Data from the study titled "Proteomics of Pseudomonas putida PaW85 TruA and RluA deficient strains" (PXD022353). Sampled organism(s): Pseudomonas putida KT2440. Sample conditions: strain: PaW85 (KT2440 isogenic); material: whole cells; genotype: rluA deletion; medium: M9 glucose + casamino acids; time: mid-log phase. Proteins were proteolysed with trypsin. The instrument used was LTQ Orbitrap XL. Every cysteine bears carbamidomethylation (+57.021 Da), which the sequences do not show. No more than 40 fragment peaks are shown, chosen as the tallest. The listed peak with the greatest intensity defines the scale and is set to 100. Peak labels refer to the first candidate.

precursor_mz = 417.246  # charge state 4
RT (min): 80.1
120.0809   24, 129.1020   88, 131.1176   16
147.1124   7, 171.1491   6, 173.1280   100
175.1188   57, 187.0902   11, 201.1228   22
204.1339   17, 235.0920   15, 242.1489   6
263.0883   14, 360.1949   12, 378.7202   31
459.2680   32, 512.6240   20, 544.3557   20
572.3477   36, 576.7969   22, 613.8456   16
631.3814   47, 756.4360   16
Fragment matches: 175.1188 is y1 +R | 544.3557 is y4 +LQK | 756.4360 is y6 +PD | 378.7202 is y6++ | 613.8456 is y10++ | 242.1489 is b2 +LQ
Top candidate: LQVVKVENPDLQKR
Certainty: 0.90
Mods: none
Molecular formula: C73H128N22O22
Share of listed intensity explained: 23%
Bond coverage: 5 of 13
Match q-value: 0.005
From protein: Uncharacterized protein (PP_3611, Q88GV6)
Protein positions: 156-169
Protein's organism: Pseudomonas putida
Observed mass: 1664.955 Da
Residues whose order the peaks leave open: L1-Q2, K5-N8, P9-D10, L11-K13